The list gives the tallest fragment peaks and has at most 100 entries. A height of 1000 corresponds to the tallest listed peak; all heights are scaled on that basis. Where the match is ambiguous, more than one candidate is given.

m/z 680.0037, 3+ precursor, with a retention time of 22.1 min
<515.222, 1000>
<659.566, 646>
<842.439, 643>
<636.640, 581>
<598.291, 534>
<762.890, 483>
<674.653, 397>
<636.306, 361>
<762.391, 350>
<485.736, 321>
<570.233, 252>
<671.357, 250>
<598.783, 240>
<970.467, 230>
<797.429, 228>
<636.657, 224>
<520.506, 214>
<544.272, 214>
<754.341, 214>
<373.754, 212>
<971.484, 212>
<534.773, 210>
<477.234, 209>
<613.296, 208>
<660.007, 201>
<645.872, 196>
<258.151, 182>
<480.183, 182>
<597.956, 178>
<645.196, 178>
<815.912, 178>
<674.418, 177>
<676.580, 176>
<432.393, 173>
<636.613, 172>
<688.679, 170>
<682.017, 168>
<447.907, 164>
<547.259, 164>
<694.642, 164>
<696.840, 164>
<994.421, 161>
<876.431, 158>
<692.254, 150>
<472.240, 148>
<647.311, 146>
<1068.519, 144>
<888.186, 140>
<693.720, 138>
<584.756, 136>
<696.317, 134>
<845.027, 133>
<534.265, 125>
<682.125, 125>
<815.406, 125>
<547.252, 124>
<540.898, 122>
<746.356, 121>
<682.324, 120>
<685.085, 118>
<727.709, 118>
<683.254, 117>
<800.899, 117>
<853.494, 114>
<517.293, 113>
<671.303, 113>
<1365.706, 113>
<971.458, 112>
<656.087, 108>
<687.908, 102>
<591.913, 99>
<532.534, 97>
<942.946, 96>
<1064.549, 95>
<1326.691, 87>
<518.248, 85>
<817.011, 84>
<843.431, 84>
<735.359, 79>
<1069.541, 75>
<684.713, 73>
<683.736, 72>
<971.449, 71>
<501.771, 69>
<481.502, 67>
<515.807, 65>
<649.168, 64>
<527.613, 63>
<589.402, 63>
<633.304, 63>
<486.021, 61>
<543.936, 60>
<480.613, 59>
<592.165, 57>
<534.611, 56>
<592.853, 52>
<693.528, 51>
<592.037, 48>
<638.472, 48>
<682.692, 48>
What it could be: {"ERGGDPTKEPEPVVHYDI": "fairly confident"}
Calculated mass: 2036.9803 Da | Precursor error: +4.4 ppm | Share of listed intensity explained: 28% | Backbone bonds with an ion: 7 of 17 | Protein match: NADH dehydrogenase [ubiquinone] 1 beta subcomplex subunit 8, mitochondrial (Ndufb8, Q9D6J5) | Taxon: Mus musculus | Neutral mass: 2036.989 Da
Fragment ions: 258.151 -> a_2+; 477.234 -> y_8-H2O++; 485.736 -> b_9++; 515.222 -> b_5+; 534.265 -> b_10++; 534.773 -> y_9++; 547.252 -> y_4+; 598.783 -> b_11++; 647.311 -> b_12++; 696.840 -> b_13++; 762.391 -> y_13++; 762.890 -> y_13++ isotope; 842.439 -> y_7+; 970.467 -> b_9+; 971.484 -> y_8+; 1068.519 -> y_9+

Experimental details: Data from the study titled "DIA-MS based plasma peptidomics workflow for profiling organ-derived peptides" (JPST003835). Sampled organism(s): Mus musculus. The sample: material: liver; extract: endogenous peptide extract. No enzymatic digestion preceded the measurement of these peptides. Instrument | timsTOF HT.